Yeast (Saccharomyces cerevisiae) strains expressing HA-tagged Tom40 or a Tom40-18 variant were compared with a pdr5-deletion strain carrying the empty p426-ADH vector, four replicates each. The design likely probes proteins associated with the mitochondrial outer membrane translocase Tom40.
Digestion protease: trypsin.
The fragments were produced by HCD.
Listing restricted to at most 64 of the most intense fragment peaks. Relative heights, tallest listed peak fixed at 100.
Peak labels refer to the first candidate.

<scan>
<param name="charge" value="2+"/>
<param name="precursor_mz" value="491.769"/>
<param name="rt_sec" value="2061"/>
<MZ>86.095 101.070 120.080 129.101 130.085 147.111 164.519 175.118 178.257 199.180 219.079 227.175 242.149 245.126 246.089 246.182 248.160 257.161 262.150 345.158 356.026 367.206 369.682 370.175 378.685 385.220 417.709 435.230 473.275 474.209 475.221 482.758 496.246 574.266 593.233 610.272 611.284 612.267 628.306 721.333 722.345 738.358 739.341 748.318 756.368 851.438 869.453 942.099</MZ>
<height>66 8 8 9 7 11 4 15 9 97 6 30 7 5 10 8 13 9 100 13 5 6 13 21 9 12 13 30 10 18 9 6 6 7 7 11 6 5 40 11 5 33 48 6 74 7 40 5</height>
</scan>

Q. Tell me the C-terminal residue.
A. That is lysine (K).

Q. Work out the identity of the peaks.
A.
86.095  immonium L/I
101.070  immonium Q
129.101  y(1)-H2O
130.085  y(1)-NH3
147.111  y(1)
199.180  a(2)
227.175  b(2)
242.149  internal LQ
248.160  y(2)
367.206  y(3)-H2O
369.682  y(6)-H2O++
370.175  y(6)-NH3++
378.685  y(6)++
385.220  y(3)
435.230  y(7)++
482.758  prec-H2O++
496.246  y(4)-H2O
611.284  y(5)-NH3
628.306  y(5)
738.358  y(6)-H2O
739.341  y(6)-NH3
756.368  y(6)
851.438  y(7)-H2O
869.453  y(7)

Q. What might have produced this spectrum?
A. ILQNEHTK, probability 99%

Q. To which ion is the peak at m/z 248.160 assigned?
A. The peak at m/z 248.160 is the ion y(2), which here means the last 2 residues (TK), charge 1+.